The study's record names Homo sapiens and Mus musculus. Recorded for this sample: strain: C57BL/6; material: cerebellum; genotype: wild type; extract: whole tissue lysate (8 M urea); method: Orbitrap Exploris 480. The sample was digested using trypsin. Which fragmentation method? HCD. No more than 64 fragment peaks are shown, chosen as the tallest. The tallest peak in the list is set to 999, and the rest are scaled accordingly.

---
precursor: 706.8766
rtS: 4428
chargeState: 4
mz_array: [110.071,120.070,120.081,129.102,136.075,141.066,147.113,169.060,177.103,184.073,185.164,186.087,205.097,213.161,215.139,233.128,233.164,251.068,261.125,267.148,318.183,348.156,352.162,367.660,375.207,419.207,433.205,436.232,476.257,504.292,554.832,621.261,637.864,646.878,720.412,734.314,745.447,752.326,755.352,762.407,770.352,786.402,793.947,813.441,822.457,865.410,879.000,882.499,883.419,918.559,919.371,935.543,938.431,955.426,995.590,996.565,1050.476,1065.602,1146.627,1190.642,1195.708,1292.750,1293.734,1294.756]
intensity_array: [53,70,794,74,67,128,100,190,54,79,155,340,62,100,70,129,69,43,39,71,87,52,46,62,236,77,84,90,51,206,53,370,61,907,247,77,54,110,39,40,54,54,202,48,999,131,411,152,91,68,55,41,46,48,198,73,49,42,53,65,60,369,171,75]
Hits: {"ANPYSSFSTLLGFFPSIIHRITPMK": "99%"}
Elemental formula: C133H202N32O34S; Calculated mass: 2823.4782 Da; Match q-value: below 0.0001
Ion assignments:
mz,ion
110.071,immonium H
120.081,immonium F
129.102,y1-H2O
136.075,immonium Y
147.113,y1
169.060,b2-NH3
177.103,internal GF-CO
186.087,b2
205.097,internal GF
215.139,internal TL
261.125,y2-NH3
318.183,internal LGF
348.156,internal PYS
375.207,y3
476.257,y4
554.832,y9^2
646.878,y11^2
720.412,y12^2
745.447,y6
793.947,y13^2
822.457,y14^2
879.000,y15^2
882.499,y7
935.543,y16^2
955.426,b9
995.590,y8
1146.627,y20^2
1195.708,y10
1292.750,y11